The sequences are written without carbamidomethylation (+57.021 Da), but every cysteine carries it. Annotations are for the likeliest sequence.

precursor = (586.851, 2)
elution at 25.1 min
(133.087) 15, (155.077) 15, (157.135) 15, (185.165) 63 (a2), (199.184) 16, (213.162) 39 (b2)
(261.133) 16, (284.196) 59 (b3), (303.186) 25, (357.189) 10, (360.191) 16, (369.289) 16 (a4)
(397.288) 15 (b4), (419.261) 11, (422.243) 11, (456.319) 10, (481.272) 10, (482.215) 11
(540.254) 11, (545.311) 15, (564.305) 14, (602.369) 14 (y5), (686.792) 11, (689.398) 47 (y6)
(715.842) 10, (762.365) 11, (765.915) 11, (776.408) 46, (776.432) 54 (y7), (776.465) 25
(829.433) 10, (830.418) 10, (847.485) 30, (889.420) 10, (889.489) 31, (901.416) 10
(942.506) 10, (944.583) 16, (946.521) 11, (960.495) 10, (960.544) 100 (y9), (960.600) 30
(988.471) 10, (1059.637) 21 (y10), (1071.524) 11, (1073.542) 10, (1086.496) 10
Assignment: LVALSSSVLQR
Estimated confidence: 99%
Competing matches: -
Mods: none | Molecular formula: C51H93N15O16 | Explained intensity: 44% | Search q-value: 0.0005 | Precursor neutral mass: 1171.687 Da | Residues whose order the peaks leave open: S7-R11

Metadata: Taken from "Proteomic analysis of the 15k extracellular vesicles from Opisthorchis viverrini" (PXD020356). organism=Opisthorchis viverrini. Sample conditions: material: extracellular vesicles pelleting at 15,000 g (microvesicles); extract: EV cargo (luminal) proteins. Proteins were subjected to digestion with trypsin. The mass spectrometer was TripleTOF 6600.